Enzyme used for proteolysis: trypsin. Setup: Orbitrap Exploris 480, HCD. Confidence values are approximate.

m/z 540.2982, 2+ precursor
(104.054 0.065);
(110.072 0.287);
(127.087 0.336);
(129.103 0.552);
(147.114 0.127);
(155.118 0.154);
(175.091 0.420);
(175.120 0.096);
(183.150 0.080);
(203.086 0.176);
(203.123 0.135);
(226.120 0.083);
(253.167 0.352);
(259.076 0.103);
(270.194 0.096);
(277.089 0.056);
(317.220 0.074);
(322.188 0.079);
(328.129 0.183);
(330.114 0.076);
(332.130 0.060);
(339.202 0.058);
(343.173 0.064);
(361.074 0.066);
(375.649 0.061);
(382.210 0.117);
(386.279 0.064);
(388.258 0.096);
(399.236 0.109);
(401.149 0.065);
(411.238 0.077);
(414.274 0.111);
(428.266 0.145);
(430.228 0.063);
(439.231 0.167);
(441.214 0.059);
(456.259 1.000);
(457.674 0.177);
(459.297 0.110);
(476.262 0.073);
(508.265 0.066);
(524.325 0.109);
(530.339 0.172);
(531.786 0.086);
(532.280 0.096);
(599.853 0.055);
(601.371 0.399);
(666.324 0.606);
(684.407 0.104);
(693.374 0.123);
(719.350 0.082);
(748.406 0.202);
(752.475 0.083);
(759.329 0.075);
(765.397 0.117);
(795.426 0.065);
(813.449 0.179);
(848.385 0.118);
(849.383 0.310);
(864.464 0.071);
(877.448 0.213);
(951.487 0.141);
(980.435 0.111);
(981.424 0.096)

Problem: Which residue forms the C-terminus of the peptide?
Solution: Aspartate, i.e. D.

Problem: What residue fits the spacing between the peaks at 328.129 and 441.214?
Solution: It works out to 113.085, which fits leucine or isoleucine (L/I) (residue mass 113.084).

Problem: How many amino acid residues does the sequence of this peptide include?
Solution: It contains 10 residues.

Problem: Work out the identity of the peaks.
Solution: y3 at 328.129; y4 at 441.214; y6 at 666.324; y7 at 765.397; y8 at 864.464; y9 at 951.487; b4 at 414.274; b7 at 752.475; a4 at 386.279; precursor-NH3++ at 531.786; imm(H) at 110.072

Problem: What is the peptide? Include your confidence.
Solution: KSVVPQLHGD, probability 99%
Another precursor seems to contribute: AMEM[Oxidation]AAAAGLK/2 at m/z 540.27, with y1 at 147.114; b2 at 203.086; y3 at 317.220; b3 at 332.130; y4 at 388.258; y5 at 459.297; y6 at 530.339; y7 at 601.371; y8 at 748.406; y9 at 877.448